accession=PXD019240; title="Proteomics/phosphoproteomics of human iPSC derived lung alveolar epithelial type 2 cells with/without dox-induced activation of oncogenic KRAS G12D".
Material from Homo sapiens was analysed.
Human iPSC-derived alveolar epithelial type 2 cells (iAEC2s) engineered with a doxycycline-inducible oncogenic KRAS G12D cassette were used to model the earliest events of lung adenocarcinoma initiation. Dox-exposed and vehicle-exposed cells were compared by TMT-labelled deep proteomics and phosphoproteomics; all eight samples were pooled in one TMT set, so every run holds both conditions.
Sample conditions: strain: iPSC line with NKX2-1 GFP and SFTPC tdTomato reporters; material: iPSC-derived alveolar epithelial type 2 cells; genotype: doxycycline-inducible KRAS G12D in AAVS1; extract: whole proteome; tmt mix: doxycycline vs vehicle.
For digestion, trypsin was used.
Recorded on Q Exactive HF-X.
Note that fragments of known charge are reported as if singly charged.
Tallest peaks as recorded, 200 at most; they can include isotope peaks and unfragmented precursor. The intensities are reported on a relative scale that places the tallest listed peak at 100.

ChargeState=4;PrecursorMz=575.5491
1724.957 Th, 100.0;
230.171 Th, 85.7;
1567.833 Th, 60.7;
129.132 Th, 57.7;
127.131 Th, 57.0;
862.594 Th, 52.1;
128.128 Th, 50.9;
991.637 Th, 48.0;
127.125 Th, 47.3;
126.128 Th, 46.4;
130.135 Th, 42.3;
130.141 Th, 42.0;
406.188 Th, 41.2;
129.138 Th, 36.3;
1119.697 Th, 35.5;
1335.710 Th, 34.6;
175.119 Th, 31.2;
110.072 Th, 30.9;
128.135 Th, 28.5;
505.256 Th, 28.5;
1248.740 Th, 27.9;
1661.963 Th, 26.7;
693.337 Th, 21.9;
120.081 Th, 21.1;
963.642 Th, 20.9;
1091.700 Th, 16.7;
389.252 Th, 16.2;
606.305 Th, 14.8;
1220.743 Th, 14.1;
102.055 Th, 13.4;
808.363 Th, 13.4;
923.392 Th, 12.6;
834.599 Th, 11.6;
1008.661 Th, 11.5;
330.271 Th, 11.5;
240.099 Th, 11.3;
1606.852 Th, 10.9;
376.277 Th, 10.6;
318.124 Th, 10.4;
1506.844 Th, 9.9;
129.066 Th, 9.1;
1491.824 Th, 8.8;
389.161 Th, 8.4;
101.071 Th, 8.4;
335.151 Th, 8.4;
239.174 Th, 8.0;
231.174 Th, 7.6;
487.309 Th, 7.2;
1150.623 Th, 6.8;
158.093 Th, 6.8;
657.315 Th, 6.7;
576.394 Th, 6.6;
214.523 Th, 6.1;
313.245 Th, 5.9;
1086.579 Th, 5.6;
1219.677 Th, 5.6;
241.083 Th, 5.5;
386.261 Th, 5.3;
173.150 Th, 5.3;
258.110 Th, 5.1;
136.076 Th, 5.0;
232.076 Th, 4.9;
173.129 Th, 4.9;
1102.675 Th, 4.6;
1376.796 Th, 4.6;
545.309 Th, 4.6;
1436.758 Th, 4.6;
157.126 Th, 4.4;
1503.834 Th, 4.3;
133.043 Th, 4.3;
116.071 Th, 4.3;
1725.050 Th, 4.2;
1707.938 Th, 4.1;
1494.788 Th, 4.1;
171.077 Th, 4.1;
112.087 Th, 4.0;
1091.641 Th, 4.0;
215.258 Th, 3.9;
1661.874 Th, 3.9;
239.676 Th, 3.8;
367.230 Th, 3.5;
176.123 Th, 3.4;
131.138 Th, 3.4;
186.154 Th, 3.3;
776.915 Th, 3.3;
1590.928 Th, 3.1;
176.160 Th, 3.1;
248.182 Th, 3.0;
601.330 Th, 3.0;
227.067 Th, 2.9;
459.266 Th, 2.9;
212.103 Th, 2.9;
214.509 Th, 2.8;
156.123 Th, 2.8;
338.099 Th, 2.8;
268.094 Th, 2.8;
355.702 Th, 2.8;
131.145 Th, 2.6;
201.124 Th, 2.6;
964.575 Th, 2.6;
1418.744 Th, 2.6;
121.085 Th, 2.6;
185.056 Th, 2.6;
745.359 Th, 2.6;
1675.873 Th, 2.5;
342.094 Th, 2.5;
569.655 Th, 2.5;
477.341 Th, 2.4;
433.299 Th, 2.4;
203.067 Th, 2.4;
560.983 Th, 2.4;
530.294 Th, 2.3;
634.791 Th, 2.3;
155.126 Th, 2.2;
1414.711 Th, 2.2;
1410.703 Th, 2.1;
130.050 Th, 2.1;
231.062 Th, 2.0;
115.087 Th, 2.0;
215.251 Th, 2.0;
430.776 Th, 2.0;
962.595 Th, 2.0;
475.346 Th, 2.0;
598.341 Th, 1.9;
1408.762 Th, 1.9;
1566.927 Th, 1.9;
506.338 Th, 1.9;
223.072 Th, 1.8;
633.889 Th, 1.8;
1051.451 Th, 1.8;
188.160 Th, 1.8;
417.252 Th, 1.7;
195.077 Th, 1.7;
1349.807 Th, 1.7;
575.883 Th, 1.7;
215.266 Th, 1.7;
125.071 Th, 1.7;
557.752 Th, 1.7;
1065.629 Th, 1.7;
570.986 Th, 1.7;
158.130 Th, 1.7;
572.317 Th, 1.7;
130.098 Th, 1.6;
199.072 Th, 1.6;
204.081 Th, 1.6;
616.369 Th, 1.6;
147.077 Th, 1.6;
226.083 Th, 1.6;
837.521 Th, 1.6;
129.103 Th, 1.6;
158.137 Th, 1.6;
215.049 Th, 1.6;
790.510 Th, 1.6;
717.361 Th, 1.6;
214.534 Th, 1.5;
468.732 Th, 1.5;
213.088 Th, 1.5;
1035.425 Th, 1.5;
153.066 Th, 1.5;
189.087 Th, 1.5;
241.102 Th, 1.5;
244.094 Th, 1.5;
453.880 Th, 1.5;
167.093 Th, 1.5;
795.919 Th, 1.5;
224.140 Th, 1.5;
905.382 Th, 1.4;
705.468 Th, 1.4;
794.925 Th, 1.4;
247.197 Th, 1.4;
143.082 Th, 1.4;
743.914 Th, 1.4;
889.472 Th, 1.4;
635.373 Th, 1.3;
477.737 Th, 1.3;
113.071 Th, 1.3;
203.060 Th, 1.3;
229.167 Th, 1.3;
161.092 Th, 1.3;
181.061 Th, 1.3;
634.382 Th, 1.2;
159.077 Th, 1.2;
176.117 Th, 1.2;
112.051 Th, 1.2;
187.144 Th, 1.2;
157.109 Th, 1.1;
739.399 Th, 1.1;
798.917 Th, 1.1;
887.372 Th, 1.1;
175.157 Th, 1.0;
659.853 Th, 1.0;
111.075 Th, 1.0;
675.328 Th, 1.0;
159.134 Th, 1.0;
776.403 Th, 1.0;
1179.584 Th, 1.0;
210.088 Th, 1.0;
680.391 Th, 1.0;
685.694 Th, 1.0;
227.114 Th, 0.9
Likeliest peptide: K[TMT6plex]FK[TMT6plex]EQEQDDSTVAC[Carbamidomethyl]R
Estimated probability: 95%
Formula: C91[13C]8H161N25[15N]2O33S | Error: -0.3 ppm | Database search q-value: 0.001 | From protein: Lysine-specific demethylase 3B (KDM3B, Q7LBC6) | Position in protein: 924-938 | Protein's organism: Homo sapiens | Precursor neutral mass: 2298.167 Da | Order not fixed by the main ion series: K1-K3
What each peak is:
m/z 230.171: whole tag
m/z 129.132: tag reporter
m/z 127.131: tag reporter
m/z 862.594: b3
m/z 128.128: tag reporter
m/z 991.637: b4
m/z 127.125: tag reporter
m/z 126.128: tag reporter
m/z 130.135: tag reporter
m/z 130.141: tag reporter
m/z 406.188: y3
m/z 129.138: tag reporter
m/z 1119.697: b5
m/z 175.119: y1
m/z 128.135: tag reporter
m/z 505.256: y4
m/z 1248.740: b6
m/z 693.337: y6
m/z 120.081: F immonium
m/z 963.642: a4
m/z 1091.700: a5
m/z 606.305: y5
m/z 1220.743: a6
m/z 102.055: E immonium
m/z 808.363: y7
m/z 923.392: y8
m/z 834.599: a3
m/z 330.271: a1
m/z 1606.852: b9
m/z 318.124: y2-NH3
m/z 1491.824: b8
m/z 389.161: y3-NH3
m/z 101.071: Q immonium
m/z 335.151: y2
m/z 231.174: whole tag 13C
m/z 158.093: y1-NH3
m/z 1102.675: b5-NH3
m/z 1376.796: b7
m/z 133.043: C(cam) immonium
m/z 112.087: R-NH3 immonium
m/z 176.123: y1 13C
m/z 131.138: tag reporter
m/z 131.145: tag reporter
m/z 121.085: F immonium 13C
m/z 1675.873: b10-H2O
m/z 477.341: a2
m/z 1051.451: y9
m/z 616.369: internal FK[TMT6plex]E-H2O
m/z 905.382: y8-H2O
m/z 794.925: b9-H2O++
m/z 634.382: internal FK[TMT6plex]E
m/z 157.109: y1-H2O
m/z 675.328: y6-H2O
m/z 680.391: b7-NH3++